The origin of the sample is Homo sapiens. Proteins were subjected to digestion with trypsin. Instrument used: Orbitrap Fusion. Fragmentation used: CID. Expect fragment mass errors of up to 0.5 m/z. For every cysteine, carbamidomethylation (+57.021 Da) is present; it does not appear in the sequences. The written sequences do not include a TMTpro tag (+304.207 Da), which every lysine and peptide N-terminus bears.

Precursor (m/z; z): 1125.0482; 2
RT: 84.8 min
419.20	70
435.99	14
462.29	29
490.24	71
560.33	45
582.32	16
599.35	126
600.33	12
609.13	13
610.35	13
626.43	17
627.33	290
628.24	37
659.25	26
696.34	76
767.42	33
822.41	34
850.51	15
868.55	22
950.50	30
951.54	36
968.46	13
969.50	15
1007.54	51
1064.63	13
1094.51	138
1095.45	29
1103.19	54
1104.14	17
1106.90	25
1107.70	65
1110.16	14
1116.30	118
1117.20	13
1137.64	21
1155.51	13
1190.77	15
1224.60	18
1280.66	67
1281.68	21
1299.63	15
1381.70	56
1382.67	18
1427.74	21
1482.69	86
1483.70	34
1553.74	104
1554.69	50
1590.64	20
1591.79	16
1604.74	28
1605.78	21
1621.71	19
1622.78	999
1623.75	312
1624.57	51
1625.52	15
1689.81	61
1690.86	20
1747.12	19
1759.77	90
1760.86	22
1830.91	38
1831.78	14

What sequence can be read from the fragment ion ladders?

Precursor neutral mass is 2248.082 Da (m/z 1125.0482, charge state 2+).

y ladder, read from the C-terminal end, beginning with water plus a proton (19.018):
y ion 560.33: +541.31 = a gap of unknown composition
y ion 659.25: +98.92 = V
y ion 822.41: +163.16 = Y
y ion 950.50: +128.09 = Q
y ion 1007.54: +57.04 = G
y ion 1094.51: +86.97 = S
y ion 1280.66: +186.15 = W
y ion 1381.70: +101.04 = T
y ion 1482.69: +100.99 = T
y ion 1553.74: +71.05 = A
y ion 1622.78: +69.04 = a gap of unknown composition
y ion 1759.77: +136.99 = H
y ion 1830.91: +71.14 = A
From the final y ion to the full peptide (MH+): 418.18 = N with the terminal +304.21

The b series is read from the N-terminus and starts from a proton (1.007):
b1 419.20: +418.19 = N with the terminal +304.21
b2 490.24: +71.04 = A
b3 627.33: +137.09 = H
b ion 696.34: +69.01 = a gap of unknown composition
b ion 767.42: +71.08 = A
b ion 868.55: +101.13 = T
b ion 969.50: +100.95 = T
b ion 1299.63: +330.13 = a gap of unknown composition
b ion 1427.74: +128.11 = Q
b ion 1590.64: +162.90 = Y
b ion 1689.81: +99.17 = V
Gap from the last b ion to MH+ - H2O: 541.27 = a gap of unknown composition

From these steps alone: NAH<gap 69.01>ATTWSGQYV<gap 541.31>.

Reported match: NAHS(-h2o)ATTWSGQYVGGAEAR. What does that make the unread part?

The gap of 69.01 is S(-h2o), calculated 69.021.
The gap of 541.31 is GGAEAR, calculated 541.261.
Its calculated mass is 2248.095 Da, and the precursor gives 2248.082.

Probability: 90%
Peaks accounted for: 419.20: b(1), 462.29: a(2), 490.24: b(2), 560.33: y(6), 599.35: a(3), 627.33: b(3), 628.24: b(3) isotope, 659.25: y(7), 696.34: b(4), 767.42: b(5), 822.41: y(8), 868.55: b(6), 950.50: y(9), 951.54: b(7)-18, 969.50: b(7), 1007.54: y(10), 1094.51: y(11), 1095.45: y(11) isotope, 1116.30: p-18^2, 1137.64: b(8)-18, 1224.60: b(9)-18, 1280.66: y(12), 1299.63: b(10), 1381.70: y(13), 1382.67: y(13) isotope, 1427.74: b(11), 1482.69: y(14), 1483.70: y(14) isotope, 1553.74: y(15), 1554.69: y(15) isotope, 1590.64: b(12), 1591.79: b(12) isotope, 1604.74: y(16)-18, 1622.78: y(16), 1623.75: y(16) isotope, 1689.81: b(13), 1690.86: b(13) isotope, 1759.77: y(17), 1760.86: y(17) isotope, 1830.91: y(18), 1831.78: y(18) isotope